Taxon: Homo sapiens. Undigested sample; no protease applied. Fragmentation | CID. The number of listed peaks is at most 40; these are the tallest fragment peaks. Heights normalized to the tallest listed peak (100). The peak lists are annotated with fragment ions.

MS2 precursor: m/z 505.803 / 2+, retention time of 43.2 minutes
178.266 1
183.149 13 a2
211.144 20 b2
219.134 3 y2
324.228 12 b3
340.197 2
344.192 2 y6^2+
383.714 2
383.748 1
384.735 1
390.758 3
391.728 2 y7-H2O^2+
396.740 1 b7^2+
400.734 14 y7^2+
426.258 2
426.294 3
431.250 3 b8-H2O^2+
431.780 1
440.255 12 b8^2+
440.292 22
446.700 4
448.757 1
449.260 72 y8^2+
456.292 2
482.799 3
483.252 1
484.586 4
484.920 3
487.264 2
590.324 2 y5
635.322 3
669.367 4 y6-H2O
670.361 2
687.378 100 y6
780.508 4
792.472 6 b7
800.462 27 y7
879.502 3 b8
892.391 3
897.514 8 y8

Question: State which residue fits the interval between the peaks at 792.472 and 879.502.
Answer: Spacing 87.030 -> serine (S), residue mass 87.032.

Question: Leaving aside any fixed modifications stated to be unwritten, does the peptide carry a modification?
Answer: No modification to report.

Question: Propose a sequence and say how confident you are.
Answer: LPLPRSQSI
Estimated confidence: 99%
Other possibilities: n/a

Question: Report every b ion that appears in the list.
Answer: b2, b3, b7 and b8.